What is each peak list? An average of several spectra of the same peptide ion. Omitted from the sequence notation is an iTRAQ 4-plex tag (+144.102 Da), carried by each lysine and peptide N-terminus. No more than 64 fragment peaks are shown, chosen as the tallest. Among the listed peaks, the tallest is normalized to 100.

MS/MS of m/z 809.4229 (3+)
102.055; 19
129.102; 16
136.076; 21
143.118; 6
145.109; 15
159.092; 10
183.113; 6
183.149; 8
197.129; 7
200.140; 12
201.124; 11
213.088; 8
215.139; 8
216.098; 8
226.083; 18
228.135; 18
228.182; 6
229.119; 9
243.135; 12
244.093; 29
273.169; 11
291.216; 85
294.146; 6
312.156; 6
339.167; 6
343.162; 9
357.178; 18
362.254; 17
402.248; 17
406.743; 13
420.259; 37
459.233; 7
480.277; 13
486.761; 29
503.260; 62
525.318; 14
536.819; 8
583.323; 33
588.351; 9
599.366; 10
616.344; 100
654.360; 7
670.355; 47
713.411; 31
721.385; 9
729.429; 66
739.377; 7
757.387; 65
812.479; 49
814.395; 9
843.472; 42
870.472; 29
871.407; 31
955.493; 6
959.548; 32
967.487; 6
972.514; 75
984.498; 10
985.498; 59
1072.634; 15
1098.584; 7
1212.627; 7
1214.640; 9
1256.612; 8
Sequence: QTEILNELENIDLSSYEK (prob. 99%)
Modified residues: only the fixed ones; Molecular formula: C100[13C]6H172N24[15N]2O38; Theoretical neutral mass: 2425.2468 Da; Share of listed intensity explained: 72%; Bond coverage: 15 of 17
Matched peaks: 291.216 (y1), 420.259 (y2), 583.323 (y3), 670.355 (y4), 757.387 (y5), 870.472 (y6), 985.498 (y7), 1098.584 (y8), 1212.627 (y9), 273.169 (b1), 503.260 (b3), 616.344 (b4), 729.429 (b5), 843.472 (b6), 972.514 (b7), 1214.640 (b9), 402.248 (y2-18), 739.377 (y5-18), 967.487 (y7-18), 955.493 (b7-17), 588.351 (a4), 183.113 (LS-18 internal), 200.140 (LN-28 internal), 201.124 (LS internal), 215.139 (EI-28 internal), 216.098 (NE-28 internal), 226.083 (NE-18 internal), 228.135 (LN internal), 229.119 (ID internal), 243.135 (EI internal), 244.093 (NE internal), 339.167 (LNE-18 internal), 343.162 (NID internal), 357.178 (LNE internal), 102.055 (E immonium), 136.076 (Y immonium), 145.109 (cleaved tag)

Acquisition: Organism(s): Plasmodium falciparum. Spectra were acquired by HCD fragmentation.